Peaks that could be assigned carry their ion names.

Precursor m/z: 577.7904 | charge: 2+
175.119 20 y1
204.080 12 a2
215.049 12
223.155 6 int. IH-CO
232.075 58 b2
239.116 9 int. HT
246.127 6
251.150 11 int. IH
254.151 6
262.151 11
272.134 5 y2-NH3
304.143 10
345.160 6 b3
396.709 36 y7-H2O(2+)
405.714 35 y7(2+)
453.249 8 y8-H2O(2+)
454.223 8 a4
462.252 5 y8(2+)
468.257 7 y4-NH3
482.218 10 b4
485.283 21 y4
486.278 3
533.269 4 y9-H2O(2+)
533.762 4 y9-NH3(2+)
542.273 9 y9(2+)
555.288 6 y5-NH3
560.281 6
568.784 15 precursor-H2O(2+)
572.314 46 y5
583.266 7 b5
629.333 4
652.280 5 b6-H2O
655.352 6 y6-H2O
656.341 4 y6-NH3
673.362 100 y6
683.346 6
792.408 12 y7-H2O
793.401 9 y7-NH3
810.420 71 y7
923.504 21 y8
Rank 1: AC(cam)IHTSPVNR, confident
Modified residues: carbamidomethylation on C2
Chemical formula: C47H79N17O15S
Precursor mass error: +0.0 ppm
Backbone bonds with an ion: 7 of 9
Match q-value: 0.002
Source protein: Sperm acrosome membrane-associated protein 1 (SPACA1, A0A8U0N595)
Location: 183-192
Observed mass: 1153.566 Da
Termini: one end was not made by the enzyme

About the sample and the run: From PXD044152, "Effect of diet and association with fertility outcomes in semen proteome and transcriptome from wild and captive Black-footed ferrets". The specimen is from Mustela nigripes. Sample details: material: semen (pooled by diet group); method: C18 nanoLC 60 min, Orbitrap Exploris 480, data-dependent acquisition. Proteins were cut into peptides with trypsin.